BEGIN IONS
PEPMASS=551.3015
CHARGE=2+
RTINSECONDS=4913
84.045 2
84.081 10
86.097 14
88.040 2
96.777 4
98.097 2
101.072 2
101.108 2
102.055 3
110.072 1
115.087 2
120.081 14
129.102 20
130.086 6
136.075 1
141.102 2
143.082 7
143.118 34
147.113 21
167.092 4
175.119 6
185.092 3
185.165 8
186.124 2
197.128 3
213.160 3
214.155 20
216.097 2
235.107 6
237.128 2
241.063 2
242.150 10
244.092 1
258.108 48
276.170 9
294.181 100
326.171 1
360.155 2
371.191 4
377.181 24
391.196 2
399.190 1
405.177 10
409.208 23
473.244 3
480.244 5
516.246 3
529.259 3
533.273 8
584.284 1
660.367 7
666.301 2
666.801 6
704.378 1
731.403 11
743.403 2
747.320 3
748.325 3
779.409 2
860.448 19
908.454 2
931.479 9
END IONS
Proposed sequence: [+57.0215]-LAEAGSEIVR, fairly high
PTMs: carbamidomethylation on the N-terminus
Molecular formula: C46H80N14O17
Theoretical neutral mass: 1100.5826 Da
Intensity explained: 35%
Backbone bonds with an ion: 5 of 9
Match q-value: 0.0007
Precursor neutral mass: 1100.588 Da
Residues the ladder does not order: G5-V9
Fragment matches:
  84.045 imm(E-H2O)
  86.097 imm(L/I)
  102.055 imm(E)
  143.118 a1
  175.119 y1
  214.155 a2
  216.097 internal AGS
  242.150 b2
  258.108 internal EAG
  371.191 b3
  660.367 y6
  731.403 y7
  860.448 y8
  931.479 y9

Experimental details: Sample details: organism: Synechococcus; treatment: cyanophage infection. The proteins had been digested by trypsin. For these measurements the instrument was Q Exactive and fragmentation was done by HCD.